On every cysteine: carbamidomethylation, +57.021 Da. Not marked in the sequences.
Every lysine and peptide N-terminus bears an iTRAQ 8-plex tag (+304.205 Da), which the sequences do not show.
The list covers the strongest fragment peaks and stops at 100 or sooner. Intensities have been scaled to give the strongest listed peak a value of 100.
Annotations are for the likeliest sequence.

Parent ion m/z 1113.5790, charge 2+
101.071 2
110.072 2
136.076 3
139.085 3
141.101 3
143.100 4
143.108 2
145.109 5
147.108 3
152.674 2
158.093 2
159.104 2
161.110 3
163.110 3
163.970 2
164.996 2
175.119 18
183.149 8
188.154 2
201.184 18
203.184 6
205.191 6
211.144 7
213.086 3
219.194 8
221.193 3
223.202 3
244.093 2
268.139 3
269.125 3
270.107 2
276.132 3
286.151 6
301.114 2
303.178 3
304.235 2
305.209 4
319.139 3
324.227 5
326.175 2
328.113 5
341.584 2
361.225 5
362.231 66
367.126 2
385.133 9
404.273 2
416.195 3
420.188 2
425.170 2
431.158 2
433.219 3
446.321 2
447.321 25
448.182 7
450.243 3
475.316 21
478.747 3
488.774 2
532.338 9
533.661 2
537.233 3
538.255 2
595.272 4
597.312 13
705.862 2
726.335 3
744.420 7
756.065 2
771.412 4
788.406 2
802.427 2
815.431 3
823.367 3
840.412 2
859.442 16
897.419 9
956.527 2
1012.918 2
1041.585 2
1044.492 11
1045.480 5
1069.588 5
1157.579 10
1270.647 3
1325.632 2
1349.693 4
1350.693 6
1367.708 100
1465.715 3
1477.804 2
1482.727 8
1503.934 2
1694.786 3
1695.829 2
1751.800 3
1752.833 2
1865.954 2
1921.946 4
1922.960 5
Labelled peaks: 101.071 is Imm-Q, 158.093 is y1-NH3, 175.119 is y1, 183.149 is int(PI-CO), 211.144 is int(PI), 213.086 is int(PD), 244.093 is int(NE), 270.107 is int(GPD), 276.132 is int(FQ), 286.151 is y2-NH3, 301.114 is int(GNE), 303.178 is y2, 305.209 is whole tag, 319.139 is int(FGN), 324.227 is int(PII), 328.113 is int(PDD), 362.231 is b1, 385.133 is int(GPDD), 433.219 is y3-NH3, 447.321 is a2, 448.182 is int(FGNE), 450.243 is y3, 475.316 is b2, 532.338 is b3, 597.312 is y4, 744.420 is b5, 823.367 is y6-NH3, 840.412 is y6, 859.442 is b6, 897.419 is y7, 1041.585 is a8, 1044.492 is y8, 1069.588 is b8, 1157.579 is y9, 1270.647 is y10, 1349.693 is y11-H2O, 1350.693 is y11-NH3, 1367.708 is y11, 1465.715 is y12-NH3, 1482.727 is y12, 1694.786 is y14
Candidates:
- GIGPDDPIIFGNEFFQR | confident, 99%
Mass error: +0.5 ppm
Share of listed intensity explained: 70%
Cleavages seen: 14 of 16
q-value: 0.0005
Protein's organism: Phaeodactylum tricornutum
Order taken from the database: P4-D5, N12-E13

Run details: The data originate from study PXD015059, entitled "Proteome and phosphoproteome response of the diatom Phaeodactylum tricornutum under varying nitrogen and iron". The sample was sourced from Phaeodactylum tricornutum. The diatom Phaeodactylum tricornutum was grown under varying iron levels over a diel cycle, or under short-term nitrogen changes with different nitrogen sources. The proteome and phosphoproteome were profiled with iTRAQ labelling to find phosphorylation changes tied to nutrient status. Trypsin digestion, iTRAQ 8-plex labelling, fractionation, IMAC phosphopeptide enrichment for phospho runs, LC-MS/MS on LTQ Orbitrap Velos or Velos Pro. The sample: material: cells. The proteins had been digested by trypsin. Mass spectrometer used: LTQ Orbitrap Velos.